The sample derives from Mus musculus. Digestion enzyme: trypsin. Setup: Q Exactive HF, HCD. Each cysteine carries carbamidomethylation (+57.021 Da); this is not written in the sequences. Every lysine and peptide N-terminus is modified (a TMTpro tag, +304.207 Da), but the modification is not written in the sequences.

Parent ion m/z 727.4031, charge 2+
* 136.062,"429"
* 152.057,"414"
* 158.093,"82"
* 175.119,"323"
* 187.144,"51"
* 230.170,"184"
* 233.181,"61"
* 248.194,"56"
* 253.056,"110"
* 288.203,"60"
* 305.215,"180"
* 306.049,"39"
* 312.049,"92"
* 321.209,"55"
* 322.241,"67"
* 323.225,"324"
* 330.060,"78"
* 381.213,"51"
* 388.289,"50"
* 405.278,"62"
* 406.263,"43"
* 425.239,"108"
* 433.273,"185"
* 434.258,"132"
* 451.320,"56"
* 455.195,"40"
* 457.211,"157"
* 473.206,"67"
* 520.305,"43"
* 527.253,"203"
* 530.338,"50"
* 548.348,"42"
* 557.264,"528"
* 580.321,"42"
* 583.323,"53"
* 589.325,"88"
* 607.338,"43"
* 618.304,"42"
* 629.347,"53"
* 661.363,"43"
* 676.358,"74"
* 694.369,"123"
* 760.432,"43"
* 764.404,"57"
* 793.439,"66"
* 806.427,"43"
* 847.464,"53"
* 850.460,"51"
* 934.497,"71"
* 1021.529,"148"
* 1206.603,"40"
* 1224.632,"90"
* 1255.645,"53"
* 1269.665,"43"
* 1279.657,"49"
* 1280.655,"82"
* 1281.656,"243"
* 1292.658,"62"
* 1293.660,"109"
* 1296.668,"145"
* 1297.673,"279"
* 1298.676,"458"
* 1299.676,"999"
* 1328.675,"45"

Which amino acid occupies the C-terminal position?
It is arginine (R).

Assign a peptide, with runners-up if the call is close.
QSSSVGSQTLR, 0.99

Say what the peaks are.
- 158.09: y1-NH3+
- 175.12: y1+
- 288.20: y2+
- 305.22: tag ion
- 405.28: a1+
- 433.27: b1+
- 520.31: b2+
- 589.33: b3-H2O+
- 607.34: b3+
- 661.36: y6+
- 676.36: b4-H2O+
- 694.37: b4+
- 760.43: y7+
- 793.44: b5+
- 847.46: y8+
- 850.46: b6+
- 934.50: y9+
- 1021.53: y10+

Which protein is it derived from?
Histone H3-like centromeric protein A (Cenpa, O35216), residues 24 to 34.